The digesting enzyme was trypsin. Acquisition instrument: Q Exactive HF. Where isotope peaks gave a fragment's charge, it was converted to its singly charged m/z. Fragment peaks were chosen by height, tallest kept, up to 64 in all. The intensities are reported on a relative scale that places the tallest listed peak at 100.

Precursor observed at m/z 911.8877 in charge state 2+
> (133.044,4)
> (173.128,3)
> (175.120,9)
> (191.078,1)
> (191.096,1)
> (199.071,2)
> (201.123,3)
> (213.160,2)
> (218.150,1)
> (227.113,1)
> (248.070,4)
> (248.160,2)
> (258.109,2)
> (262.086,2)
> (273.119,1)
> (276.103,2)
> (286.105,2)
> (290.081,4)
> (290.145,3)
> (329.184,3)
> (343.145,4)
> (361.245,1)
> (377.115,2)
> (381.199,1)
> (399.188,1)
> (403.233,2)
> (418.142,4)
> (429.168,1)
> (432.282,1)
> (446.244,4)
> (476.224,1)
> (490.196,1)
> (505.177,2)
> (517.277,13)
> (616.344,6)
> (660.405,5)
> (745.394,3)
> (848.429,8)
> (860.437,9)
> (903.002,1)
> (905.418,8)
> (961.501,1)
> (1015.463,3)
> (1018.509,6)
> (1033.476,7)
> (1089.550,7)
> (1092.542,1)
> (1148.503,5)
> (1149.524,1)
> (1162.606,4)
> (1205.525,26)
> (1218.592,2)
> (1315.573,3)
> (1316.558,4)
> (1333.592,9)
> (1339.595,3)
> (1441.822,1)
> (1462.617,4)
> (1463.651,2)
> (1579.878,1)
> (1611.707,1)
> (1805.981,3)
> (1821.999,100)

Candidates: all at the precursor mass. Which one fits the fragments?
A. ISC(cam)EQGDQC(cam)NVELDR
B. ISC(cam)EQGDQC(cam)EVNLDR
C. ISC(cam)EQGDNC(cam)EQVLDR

B
The matched b and y ions number 12 for A, 14 for B and 10 for C.

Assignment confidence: near certain, 99%
Fragment ions: {"133.044": "Imm-C(cam)", "173.128": "a2", "175.120": "y1", "201.123": "b2", "273.119": "y2-NH3", "290.145": "y2", "343.145": "b3-H2O", "377.115": "internal SC(cam)E", "403.233": "y3", "418.142": "internal C(cam)EQ", "490.196": "b4", "517.277": "y4", "616.344": "y5", "745.394": "y6", "905.418": "y7", "1015.463": "y8-H2O", "1033.476": "y8", "1148.503": "y9", "1205.525": "y10", "1315.573": "y11-H2O", "1316.558": "y11-NH3", "1333.592": "y11", "1462.617": "y12"}